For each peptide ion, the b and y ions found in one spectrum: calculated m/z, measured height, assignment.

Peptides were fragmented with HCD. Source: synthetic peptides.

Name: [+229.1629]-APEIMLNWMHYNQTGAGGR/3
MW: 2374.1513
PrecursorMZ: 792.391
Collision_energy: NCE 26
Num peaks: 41
175.119 9 y1+
232.140 2 y2+
289.162 7 y3+
301.207 32 b1+
360.199 3 y4+
398.260 1 b2+
417.220 13 y5+
518.268 18 y6+
527.303 24 b3+
530.750 50 y10++
596.270 10 y11++
640.387 54 b4+
646.327 14 y7+
689.309 8 y12++
726.870 19 b10++
746.331 6 y13++
760.370 65 y8+
771.427 77 b5+
802.873 3 y14++
808.402 9 b11++
865.423 7 b12++
868.393 3 y15++
884.511 32 b6+
923.433 100 y9+
924.935 2 y16++
929.453 4 b13++
979.976 2 b14++
998.554 88 b7+
1008.487 2 b15++
1037.983 12 y18++
1044.006 3 b16++
1060.492 89 y10+
1072.516 1 b17++
1101.027 3 b18++
1184.634 25 b8+
1191.532 34 y11+
1315.674 31 b9+
1377.612 12 y12+
1491.655 11 y13+
1604.739 4 y14+
1735.779 2 y15+

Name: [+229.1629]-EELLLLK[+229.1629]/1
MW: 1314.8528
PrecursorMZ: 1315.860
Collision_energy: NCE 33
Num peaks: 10
359.213 10 b1+
376.276 100 y1+
488.255 37 b2+
489.360 65 y2+
601.339 59 b3+
602.444 44 y3+
714.424 91 b4+
827.508 88 b5+
940.592 26 b6+
957.655 9 y6+

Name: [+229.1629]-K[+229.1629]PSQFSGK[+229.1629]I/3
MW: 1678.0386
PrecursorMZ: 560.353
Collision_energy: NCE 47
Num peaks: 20
132.102 3 y1+
294.218 49 b1++
342.744 6 b2++
386.260 41 b3++
450.289 49 b4++
489.360 22 y2+
523.824 19 b5++
546.381 68 y3+
567.340 14 b6++
587.428 100 b1+
595.850 11 b7++
633.413 83 y4+
771.513 7 b3+
780.482 49 y5+
899.571 14 b4+
908.540 8 y6+
995.572 13 y7+
1092.625 51 y8+
1133.672 3 b6+
1190.693 4 b7+

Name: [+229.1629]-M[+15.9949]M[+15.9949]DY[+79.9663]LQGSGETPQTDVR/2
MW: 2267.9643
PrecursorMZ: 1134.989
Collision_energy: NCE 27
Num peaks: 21
175.119 17 y1+
274.187 100 y2+
377.206 8 b1+
389.214 6 y3+
490.262 6 y4+
618.321 2 y5+
639.268 19 b3+
715.373 37 y6+
816.421 22 y7+
882.298 3 b4+
945.464 3 y8+
995.382 5 b5+
1002.485 7 y9+
1123.440 8 b6+
1146.539 11 y11+
1274.597 6 y12+
1387.681 4 y13+
1453.558 8 b10+
1554.605 5 b11+
1630.711 13 y14+
1995.791 8 b15+

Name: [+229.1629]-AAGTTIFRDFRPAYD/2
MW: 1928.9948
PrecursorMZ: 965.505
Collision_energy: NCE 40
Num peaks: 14
297.108 15 y2+
301.207 68 b1+
372.244 32 b2+
429.266 20 b3+
465.198 26 y4+
530.314 22 b4+
581.825 9 b9++
631.361 41 b5+
744.445 28 b6+
768.367 100 y6+
883.394 10 y7+
891.514 16 b7+
1047.615 10 b8+
1162.642 40 b9+

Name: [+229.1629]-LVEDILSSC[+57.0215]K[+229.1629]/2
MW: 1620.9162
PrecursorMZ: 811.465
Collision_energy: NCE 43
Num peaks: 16
343.254 64 b1+
376.276 20 y1+
442.323 25 b2+
536.306 16 y2+
571.365 17 b3+
623.338 20 y3+
686.392 100 b4+
710.370 32 y4+
799.476 23 b5+
823.455 18 y5+
912.560 12 b6+
936.539 13 y6+
999.592 4 b7+
1051.566 6 y7+
1180.608 7 y8+
1279.677 5 y9+

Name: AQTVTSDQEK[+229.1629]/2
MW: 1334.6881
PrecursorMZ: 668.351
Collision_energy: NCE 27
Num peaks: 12
200.103 34 b2+
301.151 28 b3+
376.276 22 y1+
400.219 11 b4+
505.318 24 y2+
568.803 27 y8++
633.377 20 y3+
748.404 25 y4+
835.436 53 y5+
936.484 100 y6+
1035.552 19 y7+
1136.600 17 y8+

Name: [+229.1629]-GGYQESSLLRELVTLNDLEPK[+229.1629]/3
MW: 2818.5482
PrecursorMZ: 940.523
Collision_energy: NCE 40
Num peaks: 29
287.192 6 b1+
344.213 7 b2+
376.276 31 y1+
473.328 100 y2+
507.276 8 b3+
602.371 7 y3+
635.335 10 b4+
660.859 5 b10++
715.455 15 y4+
725.380 5 b11++
764.378 12 b5+
781.922 7 b12++
830.482 5 y5+
831.457 6 b13++
851.410 5 b6+
881.980 5 b14++
938.442 15 b7+
944.525 4 y6+
995.544 5 b16++
1028.596 3 y16++
1051.526 11 b8+
1053.057 36 b17++
1057.609 3 y7+
1109.599 5 b18++
1158.657 6 y8+
1164.610 8 b9+
1174.121 9 b19++
1222.647 3 b20++
1320.711 3 b10+

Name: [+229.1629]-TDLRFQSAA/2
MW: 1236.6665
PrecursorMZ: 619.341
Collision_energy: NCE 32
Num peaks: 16
161.092 5 y2+
248.124 4 y3+
331.218 7 b1+
358.219 14 b4++
376.183 1 y4+
431.753 5 b5++
446.245 100 b2+
495.782 7 b6++
539.298 13 b7++
559.329 6 b3+
574.817 20 b8++
679.352 2 y6+
715.430 1 b4+
792.436 63 y7+
862.498 1 b5+
907.463 4 y8+

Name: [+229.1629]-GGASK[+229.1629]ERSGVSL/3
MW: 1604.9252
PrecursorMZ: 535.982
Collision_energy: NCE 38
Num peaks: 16
132.102 36 y1+
219.134 100 y2+
287.192 11 b1+
344.213 9 b2+
415.250 13 b3+
430.274 44 b5++
494.795 71 b6++
502.282 7 b4+
596.348 9 y9++
618.357 29 y6+
631.867 9 y10++
644.872 13 b9++
660.378 27 y11++
694.407 13 b10++
737.923 11 b11++
747.400 7 y7+

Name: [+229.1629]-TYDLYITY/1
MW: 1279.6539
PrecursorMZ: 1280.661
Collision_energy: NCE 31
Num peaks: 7
331.218 9 b1+
494.281 9 b2+
609.308 100 b3+
722.392 58 b4+
885.456 85 b5+
998.540 33 b6+
1099.587 9 b7+

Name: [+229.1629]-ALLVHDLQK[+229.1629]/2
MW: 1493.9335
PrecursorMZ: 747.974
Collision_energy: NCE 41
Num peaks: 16
301.207 63 b1+
376.276 51 y1+
414.291 92 b2+
435.256 3 y5++
439.768 11 b6++
504.334 23 y2+
527.375 100 b3+
617.418 56 y3+
626.444 53 b4+
732.445 36 y4+
763.503 5 b5+
869.504 46 y5+
878.530 41 b6+
968.573 12 y6+
991.614 6 b7+
1081.657 4 y7+

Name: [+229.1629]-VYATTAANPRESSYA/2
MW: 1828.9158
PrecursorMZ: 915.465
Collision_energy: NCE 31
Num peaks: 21
253.118 7 y2+
329.239 100 b1+
492.302 49 b2+
563.339 39 b3+
637.856 19 b10++
664.387 24 b4+
702.378 11 b11++
745.894 11 b12++
765.434 18 b5+
789.410 16 b13++
809.379 29 y7+
836.472 20 b6+
870.941 29 b14++
907.509 32 b7+
994.459 17 y9+
1021.552 41 b8+
1065.496 14 y10+
1166.544 18 y11+
1267.591 21 y12+
1338.628 19 y13+
1501.692 26 y14+

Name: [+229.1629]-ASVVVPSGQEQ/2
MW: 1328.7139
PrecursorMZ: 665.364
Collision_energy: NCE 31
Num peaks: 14
147.076 23 y1+
276.119 6 y2+
301.207 3 b1+
388.239 3 b2+
461.199 2 y4+
487.308 12 b3+
586.376 45 b4+
645.284 35 y6+
685.445 100 b5+
782.497 2 b6+
869.529 7 b7+
926.551 4 b8+
1054.609 8 b9+
1183.652 6 b10+